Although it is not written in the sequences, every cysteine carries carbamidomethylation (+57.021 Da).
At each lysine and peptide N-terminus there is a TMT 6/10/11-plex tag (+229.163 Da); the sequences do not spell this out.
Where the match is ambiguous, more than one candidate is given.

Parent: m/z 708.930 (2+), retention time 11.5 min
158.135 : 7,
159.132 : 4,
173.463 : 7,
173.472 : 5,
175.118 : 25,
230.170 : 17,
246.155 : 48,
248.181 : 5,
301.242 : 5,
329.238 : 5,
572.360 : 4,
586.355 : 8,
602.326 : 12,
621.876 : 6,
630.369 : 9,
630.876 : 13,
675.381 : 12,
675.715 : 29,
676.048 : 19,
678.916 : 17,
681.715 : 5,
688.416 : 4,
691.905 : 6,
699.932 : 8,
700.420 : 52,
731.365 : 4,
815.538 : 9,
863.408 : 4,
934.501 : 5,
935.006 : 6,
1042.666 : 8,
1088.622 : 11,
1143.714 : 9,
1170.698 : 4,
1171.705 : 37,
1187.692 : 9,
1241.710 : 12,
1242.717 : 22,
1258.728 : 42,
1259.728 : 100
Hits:
1. VKELNEAR, very strong
Mods: only the fixed ones; Elemental formula: C56[13C]8H111N15[15N]2O18; Theoretical neutral mass: 1415.8502 Da; Cleavages seen: 6 of 7; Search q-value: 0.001; Precursor neutral mass: 1415.845 Da; Specificity: one end was not made by the enzyme
Ion assignments:
y1	175.12
tag ion	230.17
y2	246.16
a1	301.24
b1	329.24
b6++	586.36
y5	602.33
b7++	621.88
prec-H2O++	699.93
prec-NH3++	700.42
y6	731.37
b3	815.54
b5	1042.67
y7	1088.62
a6	1143.71
b6	1171.71

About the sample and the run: The origin of the sample is Thermochaetoides thermophila. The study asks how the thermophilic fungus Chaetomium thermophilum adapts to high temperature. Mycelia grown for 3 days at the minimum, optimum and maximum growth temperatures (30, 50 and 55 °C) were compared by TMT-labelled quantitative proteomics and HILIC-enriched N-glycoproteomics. Experimental condition: strain: CGMCC 3.17990; material: mycelium; medium: CCM medium; time: 3 days growth; temperature: 30, 50 and 55 °C mixed in one TMT set; fraction: 3. Digested with trypsin. How were the spectra acquired? On Q Exactive Plus, using HCD.